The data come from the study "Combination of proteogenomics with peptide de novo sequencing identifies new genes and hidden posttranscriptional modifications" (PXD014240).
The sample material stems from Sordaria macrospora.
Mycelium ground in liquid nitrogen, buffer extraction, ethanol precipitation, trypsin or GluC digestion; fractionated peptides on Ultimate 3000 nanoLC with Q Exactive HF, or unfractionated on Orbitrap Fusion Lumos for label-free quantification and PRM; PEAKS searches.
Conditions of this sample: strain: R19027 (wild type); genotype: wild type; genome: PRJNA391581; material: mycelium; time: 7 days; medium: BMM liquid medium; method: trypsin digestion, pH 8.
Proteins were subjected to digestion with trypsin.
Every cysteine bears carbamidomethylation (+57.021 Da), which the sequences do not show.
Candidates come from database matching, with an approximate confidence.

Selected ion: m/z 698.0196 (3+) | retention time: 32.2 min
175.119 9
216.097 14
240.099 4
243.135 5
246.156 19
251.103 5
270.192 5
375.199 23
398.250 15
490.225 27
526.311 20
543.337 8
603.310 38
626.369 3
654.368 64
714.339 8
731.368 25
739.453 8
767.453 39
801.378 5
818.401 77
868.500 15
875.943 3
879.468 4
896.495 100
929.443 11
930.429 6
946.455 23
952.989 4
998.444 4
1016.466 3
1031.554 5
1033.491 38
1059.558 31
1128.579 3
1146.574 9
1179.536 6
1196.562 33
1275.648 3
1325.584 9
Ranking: {"RLQQQLEYSQSQLDEAR": "secure"}
Elemental formula: C87H142N28O32; Theoretical neutral mass: 2091.0345 Da; Mass error: +1.2 ppm; Intensity explained: 92%; Bond coverage: 15 of 16; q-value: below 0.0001; Species: Sordaria macrospora
Ion assignments: y1 = 175.119, internal SQ = 216.097, internal LE = 243.135, y2 = 246.156, internal YS = 251.103, b2 = 270.192, y3 = 375.199, b3 = 398.250, y4 = 490.225, b4 = 526.311, y5 = 603.310, a5 = 626.369, b5 = 654.368, y6-NH3 = 714.339, y6 = 731.368, a6 = 739.453, b6 = 767.453, y7-NH3 = 801.378, y7 = 818.401, a7 = 868.500, b7-NH3 = 879.468, b7 = 896.495, y8 = 946.455, y9-NH3 = 1016.466, y9 = 1033.491, b8 = 1059.558, b9-H2O = 1128.579, y10-NH3 = 1179.536, y10 = 1196.562, y11 = 1325.584